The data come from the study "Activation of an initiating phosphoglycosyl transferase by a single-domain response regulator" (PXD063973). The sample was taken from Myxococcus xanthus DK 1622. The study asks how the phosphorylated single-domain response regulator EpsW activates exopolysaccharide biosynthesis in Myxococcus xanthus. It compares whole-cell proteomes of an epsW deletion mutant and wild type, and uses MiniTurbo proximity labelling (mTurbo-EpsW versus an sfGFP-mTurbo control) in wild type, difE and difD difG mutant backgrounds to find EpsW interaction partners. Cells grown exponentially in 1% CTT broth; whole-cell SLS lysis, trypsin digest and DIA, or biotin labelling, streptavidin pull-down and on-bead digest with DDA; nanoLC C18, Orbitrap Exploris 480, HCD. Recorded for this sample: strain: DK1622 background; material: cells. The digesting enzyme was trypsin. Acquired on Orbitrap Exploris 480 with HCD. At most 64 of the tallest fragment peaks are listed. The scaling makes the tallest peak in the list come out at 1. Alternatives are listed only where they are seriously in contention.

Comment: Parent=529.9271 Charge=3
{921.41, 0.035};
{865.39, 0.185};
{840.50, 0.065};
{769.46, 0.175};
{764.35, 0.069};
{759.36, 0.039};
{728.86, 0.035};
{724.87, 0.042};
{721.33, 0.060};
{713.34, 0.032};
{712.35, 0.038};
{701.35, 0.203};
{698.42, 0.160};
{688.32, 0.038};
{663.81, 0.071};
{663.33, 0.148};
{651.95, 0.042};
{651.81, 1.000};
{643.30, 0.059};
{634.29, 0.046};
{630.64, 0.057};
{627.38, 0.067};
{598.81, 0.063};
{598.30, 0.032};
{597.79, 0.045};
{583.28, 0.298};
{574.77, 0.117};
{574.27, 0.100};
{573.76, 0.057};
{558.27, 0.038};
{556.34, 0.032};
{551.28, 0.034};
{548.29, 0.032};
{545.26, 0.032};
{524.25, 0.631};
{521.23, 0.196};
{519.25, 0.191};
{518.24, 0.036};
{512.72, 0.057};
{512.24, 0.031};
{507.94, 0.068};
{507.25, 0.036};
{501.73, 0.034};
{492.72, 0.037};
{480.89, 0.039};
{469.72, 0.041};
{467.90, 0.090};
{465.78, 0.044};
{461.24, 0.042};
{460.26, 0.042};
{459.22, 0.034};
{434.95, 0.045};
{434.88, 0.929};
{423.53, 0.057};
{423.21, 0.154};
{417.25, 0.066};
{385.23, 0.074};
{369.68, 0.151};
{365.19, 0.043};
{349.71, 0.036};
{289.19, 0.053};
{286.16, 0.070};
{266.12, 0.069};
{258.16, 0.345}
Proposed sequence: WVHQVAEYDRER
Conf.: very high
Theoretical neutral mass: 1586.7590 Da
Matched intensity: 66%
Residues the ladder does not order: A6-E7, R10-R12
Assigned peaks:
a2	258.16
int. HQ	266.12
b2	286.16
int. VHQ	365.19
y5++	369.68
b3	423.21
y10+++	434.88
y3	460.26
y11+++	467.90
y7++	469.72
b8++	507.25
y8++	519.25
p-NH3+++	524.25
b4	551.28
y4-NH3	558.27
y9-H2O++	574.27
y9-NH3++	574.77
y9++	583.28
b10-NH3++	634.29
y10-NH3++	643.30
y10++	651.81
y11++	701.35
y5-NH3	721.33
y7-NH3	921.41